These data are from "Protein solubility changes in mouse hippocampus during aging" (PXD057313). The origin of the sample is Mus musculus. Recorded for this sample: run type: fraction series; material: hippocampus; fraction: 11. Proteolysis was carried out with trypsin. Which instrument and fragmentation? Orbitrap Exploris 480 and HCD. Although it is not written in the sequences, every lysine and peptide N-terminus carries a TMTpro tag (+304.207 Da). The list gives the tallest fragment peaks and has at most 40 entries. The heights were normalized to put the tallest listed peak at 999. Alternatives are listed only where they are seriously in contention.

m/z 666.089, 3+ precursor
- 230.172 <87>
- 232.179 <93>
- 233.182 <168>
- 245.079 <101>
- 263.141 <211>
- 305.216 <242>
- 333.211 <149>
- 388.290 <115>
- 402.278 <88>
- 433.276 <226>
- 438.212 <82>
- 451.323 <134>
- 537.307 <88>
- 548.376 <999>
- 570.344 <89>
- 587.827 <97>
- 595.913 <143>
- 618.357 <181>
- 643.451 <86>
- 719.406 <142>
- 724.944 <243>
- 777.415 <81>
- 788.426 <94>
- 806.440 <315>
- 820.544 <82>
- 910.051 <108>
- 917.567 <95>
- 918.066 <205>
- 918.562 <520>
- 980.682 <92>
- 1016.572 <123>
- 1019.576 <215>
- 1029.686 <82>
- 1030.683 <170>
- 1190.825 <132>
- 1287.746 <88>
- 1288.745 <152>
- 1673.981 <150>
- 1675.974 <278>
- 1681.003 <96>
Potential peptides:
#1 QGQTSPIKPK: very strong
Share of listed intensity explained: 46% | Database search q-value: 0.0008 | Source protein: Protein TANC2 (Tanc2, A2A690) | Protein's organism: Mus musculus
Peak labels: 451.323 [y1], 548.376 [y2], 980.682 [y3], 1190.825 [y5], 595.913 [y5++], 433.276 [b1], 618.357 [b3], 719.406 [b4], 806.440 [b5], 1016.572 [b7], 724.944 [b8++], 788.426 [b5-H2O], 643.451 [PIK internal], 305.216 [tag ion]